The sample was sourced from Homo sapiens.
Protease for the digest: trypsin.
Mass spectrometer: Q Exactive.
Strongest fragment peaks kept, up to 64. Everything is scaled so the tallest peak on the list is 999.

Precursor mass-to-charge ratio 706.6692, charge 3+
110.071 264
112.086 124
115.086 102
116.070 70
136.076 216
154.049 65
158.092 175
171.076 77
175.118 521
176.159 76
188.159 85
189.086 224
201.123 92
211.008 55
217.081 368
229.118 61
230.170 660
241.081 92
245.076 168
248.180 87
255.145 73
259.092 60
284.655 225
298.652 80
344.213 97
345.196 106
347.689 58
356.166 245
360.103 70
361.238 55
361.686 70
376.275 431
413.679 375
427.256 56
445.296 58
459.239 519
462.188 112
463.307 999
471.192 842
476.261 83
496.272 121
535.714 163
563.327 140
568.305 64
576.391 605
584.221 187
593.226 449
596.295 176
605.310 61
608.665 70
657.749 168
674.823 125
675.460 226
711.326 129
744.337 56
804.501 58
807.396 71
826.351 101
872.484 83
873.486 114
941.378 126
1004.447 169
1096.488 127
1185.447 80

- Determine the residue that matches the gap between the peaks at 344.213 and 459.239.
  With a residue mass of 115.027, aspartate (D) matches the gap of 115.026.

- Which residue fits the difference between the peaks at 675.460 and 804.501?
  The spacing comes out at 129.041. That corresponds to glutamate (E), residue mass 129.043.

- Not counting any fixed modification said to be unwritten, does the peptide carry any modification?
  Yes. Mods: a TMT 6/10/11-plex tag on the N-terminus and a TMT 6/10/11-plex tag on K14.

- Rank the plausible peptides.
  {"(+229.16)-NDHDDDEDEEVISK(+229.16)": 0.99}

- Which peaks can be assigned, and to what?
  - 463.307: y(2)
- 471.192: b(6)^2
- 230.170: cleaved tag
- 576.391: y(3)
- 459.239: b(2)
- 593.226: b(8)^2
- 376.275: y(1)
- 413.679: b(5)^2
- 217.081: int(DE-CO)
- 110.071: imm H
- 356.166: b(4)^2
- 675.460: y(4)
- 584.221: b(8)-H2O^2
- 596.295: b(3)
- 657.749: b(9)^2
- 245.076: int(DE)
- 535.714: b(7)^2
- 711.326: b(4)
- 941.378: b(6)
- 462.188: b(6)-H2O^2
- 826.351: b(5)
- 344.213: b(1)
- 241.081: int(EE-H2O)
- 201.123: int(IS)
- 298.652: b(3)^2
- 1185.447: b(8)
- 360.103: int(DDE)
- 568.305: a(3)
- 229.118: int(EV)
- 259.092: int(EE)
- 804.501: y(5)
- 445.296: y(2)-H2O

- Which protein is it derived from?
  General transcription factor 3C polypeptide 1 (GTF3C1, Q12789), residues 342 to 355.

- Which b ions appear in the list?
  b1, b2, b3, b4, b5, b6, b7, b8 and b9.

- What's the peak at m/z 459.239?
  The peak at m/z 459.239 comes from b(2), that is, the first 2 residues (ND), charge 1+.